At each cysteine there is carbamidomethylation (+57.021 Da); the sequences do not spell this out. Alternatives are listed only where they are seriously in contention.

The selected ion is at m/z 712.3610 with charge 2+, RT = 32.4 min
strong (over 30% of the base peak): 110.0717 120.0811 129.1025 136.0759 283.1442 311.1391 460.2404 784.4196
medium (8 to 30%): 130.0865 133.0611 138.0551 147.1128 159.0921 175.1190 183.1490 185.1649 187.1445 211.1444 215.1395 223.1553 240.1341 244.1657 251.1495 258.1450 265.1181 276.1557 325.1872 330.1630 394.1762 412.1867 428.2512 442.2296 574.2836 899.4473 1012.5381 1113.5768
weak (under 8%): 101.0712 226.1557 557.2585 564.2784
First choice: FYTLDPINPSEK
How sure: confident, 99%
PTMs: none
Chemical formula: C66H98N14O21
Matched intensity: 78%
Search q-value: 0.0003
Protein: Propionyl-CoA carboxylase alpha chain, mitochondrial (M514_17797, A0A085NKE2)
Protein positions: 27-38
Protein's organism: Trichuris suis
Precursor neutral mass: 1422.707 Da
Order taken from the database: F1-Y2, P6-I7, P9-S10
Assigned peaks: 147.1128 y(1); 276.1557 y(2); 460.2404 y(4); 574.2836 y(5); 784.4196 y(7); 899.4473 y(8); 1012.5381 y(9); 1113.5768 y(10); 311.1391 b(2); 412.1867 b(3); 129.1025 y(1)-H2O; 130.0865 y(1)-NH3; 258.1450 y(2)-H2O; 442.2296 y(4)-H2O; 557.2585 y(5)-NH3; 394.1762 b(3)-H2O; 283.1442 a(2); 183.1490 PI-CO internal; 187.1445 TL-CO internal; 211.1444 PI internal; 215.1395 TL internal; 265.1181 YT internal; 325.1872 PIN internal; 120.0811 imm(F); 136.0759 imm(Y)

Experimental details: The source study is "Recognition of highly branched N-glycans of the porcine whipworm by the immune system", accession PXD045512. Source organism: Trichuris suis. The proteins had been digested by trypsin. Measured on Q Exactive.